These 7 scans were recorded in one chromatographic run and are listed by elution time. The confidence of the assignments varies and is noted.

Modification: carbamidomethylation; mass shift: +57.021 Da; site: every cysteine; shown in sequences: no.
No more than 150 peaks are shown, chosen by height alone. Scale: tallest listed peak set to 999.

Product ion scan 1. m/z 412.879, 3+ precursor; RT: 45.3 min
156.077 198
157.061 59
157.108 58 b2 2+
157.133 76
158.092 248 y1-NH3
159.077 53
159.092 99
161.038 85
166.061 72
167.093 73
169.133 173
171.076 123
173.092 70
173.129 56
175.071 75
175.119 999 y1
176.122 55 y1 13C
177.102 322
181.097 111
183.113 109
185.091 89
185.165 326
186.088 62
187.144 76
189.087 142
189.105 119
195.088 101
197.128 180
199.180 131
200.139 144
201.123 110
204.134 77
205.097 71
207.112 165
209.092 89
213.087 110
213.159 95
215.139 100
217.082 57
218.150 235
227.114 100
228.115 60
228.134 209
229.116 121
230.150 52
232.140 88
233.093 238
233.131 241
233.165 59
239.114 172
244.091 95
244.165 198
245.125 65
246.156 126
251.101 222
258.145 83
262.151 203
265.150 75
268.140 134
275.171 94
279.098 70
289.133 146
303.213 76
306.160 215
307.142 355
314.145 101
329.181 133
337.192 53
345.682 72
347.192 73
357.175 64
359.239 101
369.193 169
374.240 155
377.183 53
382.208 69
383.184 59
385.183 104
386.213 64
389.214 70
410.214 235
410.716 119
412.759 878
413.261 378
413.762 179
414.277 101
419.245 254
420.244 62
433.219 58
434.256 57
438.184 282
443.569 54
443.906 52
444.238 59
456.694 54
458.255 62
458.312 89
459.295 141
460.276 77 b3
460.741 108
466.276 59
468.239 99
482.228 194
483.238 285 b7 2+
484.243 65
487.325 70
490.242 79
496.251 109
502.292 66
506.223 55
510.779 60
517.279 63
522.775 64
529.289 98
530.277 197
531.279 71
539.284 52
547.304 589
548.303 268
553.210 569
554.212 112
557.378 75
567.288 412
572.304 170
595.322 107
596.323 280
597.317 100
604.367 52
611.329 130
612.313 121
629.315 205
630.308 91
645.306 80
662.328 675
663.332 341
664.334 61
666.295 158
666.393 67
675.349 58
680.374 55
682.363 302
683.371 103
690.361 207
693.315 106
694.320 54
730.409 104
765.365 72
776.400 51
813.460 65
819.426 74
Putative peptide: RRFFDNEPR (40%); something unlisted (60%)

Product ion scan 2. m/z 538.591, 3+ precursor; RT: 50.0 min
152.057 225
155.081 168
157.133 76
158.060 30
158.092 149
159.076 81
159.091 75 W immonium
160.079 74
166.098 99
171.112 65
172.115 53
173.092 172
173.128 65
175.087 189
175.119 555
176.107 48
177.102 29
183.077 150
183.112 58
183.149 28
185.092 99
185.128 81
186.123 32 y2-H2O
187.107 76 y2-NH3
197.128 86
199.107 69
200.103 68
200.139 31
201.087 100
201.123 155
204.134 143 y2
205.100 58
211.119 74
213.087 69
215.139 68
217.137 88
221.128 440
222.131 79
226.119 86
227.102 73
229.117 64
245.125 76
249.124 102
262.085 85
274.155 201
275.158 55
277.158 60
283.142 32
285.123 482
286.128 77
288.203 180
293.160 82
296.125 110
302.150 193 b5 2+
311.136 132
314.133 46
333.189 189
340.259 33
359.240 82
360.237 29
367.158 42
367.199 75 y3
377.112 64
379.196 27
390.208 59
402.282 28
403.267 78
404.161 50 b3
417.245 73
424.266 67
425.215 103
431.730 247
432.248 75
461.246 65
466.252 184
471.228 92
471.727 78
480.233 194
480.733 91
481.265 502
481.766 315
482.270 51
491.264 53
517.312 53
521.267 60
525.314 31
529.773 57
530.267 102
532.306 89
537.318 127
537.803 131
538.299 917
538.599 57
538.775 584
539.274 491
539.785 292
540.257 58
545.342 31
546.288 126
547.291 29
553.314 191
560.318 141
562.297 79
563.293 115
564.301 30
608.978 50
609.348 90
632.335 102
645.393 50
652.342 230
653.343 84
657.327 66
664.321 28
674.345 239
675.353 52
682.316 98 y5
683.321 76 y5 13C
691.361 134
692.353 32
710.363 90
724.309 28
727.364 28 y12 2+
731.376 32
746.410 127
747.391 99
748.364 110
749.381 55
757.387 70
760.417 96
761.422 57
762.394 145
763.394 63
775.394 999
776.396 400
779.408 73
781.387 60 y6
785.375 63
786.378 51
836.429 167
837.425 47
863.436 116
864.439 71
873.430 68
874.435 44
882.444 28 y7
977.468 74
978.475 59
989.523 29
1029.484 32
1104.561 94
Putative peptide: CKDAKETVEWYGK (90%)
Another precursor seems to contribute: ARPVEPEGFDDVKR (3+), giving 175.12 [y1]; 402.28 [y3]; 424.27 [b4]; 517.31 [y4]; 632.34 [y5]; 779.41 [b7]; 836.43 [b8]

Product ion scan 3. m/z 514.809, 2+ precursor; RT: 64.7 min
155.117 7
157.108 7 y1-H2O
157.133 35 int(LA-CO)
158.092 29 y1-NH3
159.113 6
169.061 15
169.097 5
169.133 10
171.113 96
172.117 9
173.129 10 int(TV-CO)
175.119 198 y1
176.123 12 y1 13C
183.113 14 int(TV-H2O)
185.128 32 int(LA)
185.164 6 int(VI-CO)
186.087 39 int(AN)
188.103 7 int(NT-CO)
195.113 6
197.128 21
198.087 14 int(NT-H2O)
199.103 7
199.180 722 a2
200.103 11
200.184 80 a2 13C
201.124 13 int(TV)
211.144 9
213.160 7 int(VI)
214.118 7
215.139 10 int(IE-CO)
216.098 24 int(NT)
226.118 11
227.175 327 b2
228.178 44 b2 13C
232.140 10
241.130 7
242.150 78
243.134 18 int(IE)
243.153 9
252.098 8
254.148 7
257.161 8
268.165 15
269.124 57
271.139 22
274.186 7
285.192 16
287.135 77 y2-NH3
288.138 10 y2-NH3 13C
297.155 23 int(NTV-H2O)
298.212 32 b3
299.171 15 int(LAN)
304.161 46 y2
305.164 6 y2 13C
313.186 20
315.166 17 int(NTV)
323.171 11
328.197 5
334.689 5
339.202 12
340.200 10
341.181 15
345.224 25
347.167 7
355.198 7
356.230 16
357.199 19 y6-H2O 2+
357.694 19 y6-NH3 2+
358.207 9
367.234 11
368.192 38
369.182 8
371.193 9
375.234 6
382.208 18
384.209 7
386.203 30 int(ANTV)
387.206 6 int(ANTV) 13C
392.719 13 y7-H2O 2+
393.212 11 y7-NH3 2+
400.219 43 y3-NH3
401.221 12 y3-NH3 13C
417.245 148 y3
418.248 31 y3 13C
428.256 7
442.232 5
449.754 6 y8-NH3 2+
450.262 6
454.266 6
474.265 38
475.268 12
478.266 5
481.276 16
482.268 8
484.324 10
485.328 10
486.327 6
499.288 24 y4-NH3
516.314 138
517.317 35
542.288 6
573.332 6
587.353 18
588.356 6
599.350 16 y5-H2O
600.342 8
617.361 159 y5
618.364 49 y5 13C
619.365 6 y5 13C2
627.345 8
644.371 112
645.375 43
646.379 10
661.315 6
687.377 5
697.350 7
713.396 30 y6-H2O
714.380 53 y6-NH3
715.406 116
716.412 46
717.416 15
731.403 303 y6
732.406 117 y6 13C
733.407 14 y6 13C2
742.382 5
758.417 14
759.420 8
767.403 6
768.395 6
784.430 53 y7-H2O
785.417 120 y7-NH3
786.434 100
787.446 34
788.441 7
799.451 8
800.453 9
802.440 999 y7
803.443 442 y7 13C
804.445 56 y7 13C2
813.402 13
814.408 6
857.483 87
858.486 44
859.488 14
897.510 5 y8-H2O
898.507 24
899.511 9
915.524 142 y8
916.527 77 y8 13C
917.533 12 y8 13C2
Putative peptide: LLANTVIER (99%)

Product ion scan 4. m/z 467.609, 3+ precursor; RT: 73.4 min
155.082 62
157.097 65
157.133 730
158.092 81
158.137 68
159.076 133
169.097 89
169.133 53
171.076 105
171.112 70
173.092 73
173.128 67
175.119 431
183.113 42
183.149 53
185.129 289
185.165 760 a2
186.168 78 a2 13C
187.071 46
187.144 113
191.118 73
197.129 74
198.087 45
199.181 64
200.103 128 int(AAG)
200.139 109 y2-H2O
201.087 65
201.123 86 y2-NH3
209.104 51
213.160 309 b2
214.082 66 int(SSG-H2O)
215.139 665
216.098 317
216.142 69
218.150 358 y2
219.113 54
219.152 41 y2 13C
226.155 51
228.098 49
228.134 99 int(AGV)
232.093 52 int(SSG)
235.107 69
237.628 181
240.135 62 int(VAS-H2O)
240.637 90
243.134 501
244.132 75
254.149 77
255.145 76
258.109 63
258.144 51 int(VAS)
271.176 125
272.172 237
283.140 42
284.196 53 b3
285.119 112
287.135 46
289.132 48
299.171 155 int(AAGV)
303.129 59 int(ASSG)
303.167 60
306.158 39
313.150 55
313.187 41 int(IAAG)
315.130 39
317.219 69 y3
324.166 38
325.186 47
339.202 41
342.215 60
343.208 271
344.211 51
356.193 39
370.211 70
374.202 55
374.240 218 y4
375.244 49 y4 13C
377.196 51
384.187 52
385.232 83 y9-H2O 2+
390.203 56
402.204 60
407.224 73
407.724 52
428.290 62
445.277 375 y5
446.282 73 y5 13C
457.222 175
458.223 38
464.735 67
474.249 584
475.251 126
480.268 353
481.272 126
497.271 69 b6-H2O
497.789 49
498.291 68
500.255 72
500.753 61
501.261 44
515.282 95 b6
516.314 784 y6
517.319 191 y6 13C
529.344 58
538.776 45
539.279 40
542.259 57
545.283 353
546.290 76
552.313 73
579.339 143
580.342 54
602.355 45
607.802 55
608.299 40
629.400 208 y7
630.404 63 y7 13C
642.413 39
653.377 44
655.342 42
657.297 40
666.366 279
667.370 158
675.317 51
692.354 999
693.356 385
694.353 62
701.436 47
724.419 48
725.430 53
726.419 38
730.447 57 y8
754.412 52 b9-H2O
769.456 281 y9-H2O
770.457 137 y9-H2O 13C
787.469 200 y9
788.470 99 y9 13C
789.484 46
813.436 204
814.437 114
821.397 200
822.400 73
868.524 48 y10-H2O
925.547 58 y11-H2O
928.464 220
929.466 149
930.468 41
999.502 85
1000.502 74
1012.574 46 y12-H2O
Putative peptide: LVASSGVGTIAAGVAK (99%)
Another precursor seems to contribute: ALSGAADFSVHAPR (3+), giving 175.12 [y1]; 185.13 [b2]; 272.17 [y2]; 343.21 [y3]; 480.27 [y4]; 579.34 [y5]; 666.37 [y6]; 813.44 [y7]; 928.46 [y8]; 999.50 [y9]

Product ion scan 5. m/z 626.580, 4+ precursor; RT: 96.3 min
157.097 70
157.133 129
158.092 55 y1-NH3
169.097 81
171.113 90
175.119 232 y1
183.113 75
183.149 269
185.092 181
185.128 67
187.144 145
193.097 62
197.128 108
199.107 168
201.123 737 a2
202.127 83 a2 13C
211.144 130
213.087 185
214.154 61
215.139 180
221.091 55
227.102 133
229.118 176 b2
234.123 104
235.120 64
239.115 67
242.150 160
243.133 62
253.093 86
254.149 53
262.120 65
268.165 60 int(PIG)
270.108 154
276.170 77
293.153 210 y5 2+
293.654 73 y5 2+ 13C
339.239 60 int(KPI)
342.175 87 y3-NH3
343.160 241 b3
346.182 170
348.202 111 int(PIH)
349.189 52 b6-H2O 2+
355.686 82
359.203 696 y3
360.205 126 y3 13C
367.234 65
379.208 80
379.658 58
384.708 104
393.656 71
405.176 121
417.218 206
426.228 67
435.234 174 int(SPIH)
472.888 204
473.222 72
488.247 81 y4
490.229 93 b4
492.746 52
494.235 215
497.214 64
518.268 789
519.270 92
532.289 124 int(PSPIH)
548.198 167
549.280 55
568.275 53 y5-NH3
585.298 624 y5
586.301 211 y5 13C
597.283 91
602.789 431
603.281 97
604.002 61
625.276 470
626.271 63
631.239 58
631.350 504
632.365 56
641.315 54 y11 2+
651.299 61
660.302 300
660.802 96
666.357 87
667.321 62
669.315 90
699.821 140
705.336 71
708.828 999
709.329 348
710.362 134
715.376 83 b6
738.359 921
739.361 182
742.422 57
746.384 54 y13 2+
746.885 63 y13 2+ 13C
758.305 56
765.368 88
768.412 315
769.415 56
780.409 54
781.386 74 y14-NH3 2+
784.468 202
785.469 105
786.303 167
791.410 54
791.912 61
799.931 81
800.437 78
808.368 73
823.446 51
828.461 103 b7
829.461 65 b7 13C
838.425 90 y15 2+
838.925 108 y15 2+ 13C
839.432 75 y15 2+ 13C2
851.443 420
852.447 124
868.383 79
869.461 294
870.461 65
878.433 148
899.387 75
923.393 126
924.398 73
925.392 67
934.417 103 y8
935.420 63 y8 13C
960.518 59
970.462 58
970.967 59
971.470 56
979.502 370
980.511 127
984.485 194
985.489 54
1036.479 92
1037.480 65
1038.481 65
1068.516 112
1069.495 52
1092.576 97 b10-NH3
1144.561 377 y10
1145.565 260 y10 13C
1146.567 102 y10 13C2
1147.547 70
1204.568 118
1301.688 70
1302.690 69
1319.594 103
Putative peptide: DLNFKPIPSPIHPIGYEPEPSR (99%)

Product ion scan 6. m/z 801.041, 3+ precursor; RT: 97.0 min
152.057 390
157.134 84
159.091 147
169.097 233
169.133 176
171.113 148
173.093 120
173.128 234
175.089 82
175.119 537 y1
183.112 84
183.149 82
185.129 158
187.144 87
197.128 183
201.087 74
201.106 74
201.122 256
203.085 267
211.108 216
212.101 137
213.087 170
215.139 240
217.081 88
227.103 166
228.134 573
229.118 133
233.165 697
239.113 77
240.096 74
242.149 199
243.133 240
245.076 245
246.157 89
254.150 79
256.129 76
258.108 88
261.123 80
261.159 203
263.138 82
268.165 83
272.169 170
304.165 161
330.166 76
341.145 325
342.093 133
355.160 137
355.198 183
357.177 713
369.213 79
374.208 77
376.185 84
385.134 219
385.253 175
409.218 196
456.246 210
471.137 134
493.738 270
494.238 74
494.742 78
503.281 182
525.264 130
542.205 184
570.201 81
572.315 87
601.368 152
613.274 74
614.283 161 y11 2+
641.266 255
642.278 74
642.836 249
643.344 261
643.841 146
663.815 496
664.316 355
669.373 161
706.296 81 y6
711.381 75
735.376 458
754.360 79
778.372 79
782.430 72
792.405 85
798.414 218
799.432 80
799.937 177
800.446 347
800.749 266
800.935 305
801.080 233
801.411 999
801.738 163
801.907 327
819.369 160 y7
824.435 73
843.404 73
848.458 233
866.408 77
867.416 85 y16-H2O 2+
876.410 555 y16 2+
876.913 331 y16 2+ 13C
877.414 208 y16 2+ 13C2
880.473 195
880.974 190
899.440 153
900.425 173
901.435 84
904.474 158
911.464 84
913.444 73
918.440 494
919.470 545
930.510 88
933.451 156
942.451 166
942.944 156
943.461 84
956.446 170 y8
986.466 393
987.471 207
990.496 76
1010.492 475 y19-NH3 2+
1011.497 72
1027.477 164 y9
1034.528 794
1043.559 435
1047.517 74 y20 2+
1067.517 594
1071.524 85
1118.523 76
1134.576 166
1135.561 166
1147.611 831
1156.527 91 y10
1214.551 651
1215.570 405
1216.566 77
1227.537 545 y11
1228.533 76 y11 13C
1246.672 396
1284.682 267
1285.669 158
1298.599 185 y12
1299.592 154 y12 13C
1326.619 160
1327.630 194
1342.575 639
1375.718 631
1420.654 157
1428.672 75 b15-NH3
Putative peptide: GSYGTALPDQLAAEAHLQGECGR (90%)
Another precursor seems to contribute: FIDCGPDEFIYAR (2+), giving 246.16 [y2]; 261.16 [b2]; 376.19 [b3]; 409.22 [y3]; 669.37 [y5]; 798.41 [y6]; 913.44 [y7]; 1067.52 [y9]; 1342.58 [y11]

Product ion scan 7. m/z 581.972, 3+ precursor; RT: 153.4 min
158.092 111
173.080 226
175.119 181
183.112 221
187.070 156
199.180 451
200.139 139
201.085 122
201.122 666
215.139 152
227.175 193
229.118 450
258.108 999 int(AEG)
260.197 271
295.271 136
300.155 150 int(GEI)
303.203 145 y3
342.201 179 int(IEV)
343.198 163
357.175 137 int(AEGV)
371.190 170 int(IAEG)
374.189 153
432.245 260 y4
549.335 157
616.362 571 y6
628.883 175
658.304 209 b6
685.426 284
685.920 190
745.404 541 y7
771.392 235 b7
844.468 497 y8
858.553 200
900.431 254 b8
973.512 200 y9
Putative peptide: VKEDGEIEVEIAEGVK (45%); VKEDGELEVEIAEGVK (45%)
I/L variants: identical fragment masses.

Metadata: Species in the dataset: Alteromonas macleodii and Ruegeria pomeroyi DSS-3. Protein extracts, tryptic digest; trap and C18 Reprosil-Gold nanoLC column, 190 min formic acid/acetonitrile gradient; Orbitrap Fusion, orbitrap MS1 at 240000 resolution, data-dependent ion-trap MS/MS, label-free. Proteins were digested with trypsin. Acquisition was done on Orbitrap Fusion.